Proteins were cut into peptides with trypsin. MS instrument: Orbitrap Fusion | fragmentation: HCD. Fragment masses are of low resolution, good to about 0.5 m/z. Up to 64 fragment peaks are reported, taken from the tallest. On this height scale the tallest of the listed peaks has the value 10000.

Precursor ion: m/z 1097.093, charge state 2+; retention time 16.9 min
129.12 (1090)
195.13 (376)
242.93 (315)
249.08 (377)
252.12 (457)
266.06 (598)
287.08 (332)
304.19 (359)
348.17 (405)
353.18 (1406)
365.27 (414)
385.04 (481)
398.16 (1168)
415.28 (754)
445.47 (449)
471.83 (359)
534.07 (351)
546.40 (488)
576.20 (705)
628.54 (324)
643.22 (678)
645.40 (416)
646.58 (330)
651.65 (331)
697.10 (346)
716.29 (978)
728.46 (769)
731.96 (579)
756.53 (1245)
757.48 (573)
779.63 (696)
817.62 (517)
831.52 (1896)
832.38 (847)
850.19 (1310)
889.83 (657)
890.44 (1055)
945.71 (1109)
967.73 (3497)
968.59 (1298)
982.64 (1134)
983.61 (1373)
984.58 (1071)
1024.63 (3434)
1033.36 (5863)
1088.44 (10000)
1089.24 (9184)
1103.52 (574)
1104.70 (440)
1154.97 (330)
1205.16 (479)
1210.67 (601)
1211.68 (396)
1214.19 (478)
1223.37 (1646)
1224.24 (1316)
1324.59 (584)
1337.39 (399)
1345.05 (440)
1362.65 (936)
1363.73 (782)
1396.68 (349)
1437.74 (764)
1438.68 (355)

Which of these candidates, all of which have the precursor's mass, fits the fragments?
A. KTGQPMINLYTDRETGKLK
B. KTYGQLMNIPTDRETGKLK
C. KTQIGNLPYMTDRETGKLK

A

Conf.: 99%
Peak identities:
| m/z | ion |
|---|---|
| 1088.44 | precursor-H2O++ |
| 1033.36 | y18++ |
| 967.73 | b17++ |
| 831.52 | y7+ |
| 983.61 | b9+ |
| 756.53 | b7+ |
| 398.16 | b4-NH3+ |
| 982.64 | y17++ |
| 129.12 | y1-H2O+ |
| 984.58 | b9+ isotope |
| 890.44 | y15++ |
| 1362.65 | b12+ |
| 832.38 | y7+ isotope |
| 1363.73 | b12+ isotope |
| 728.46 | a7+ |
| 1437.74 | y12+ |
| 415.28 | b4+ |
| 643.22 | b6+ |
| 1210.67 | y10+ |
| 757.48 | b7+ isotope |
| 546.40 | y5+ |
| 445.47 | y4+ |
| 1211.68 | y10+ isotope |
| 1438.68 | y12+ isotope |
| 287.08 | b3+ |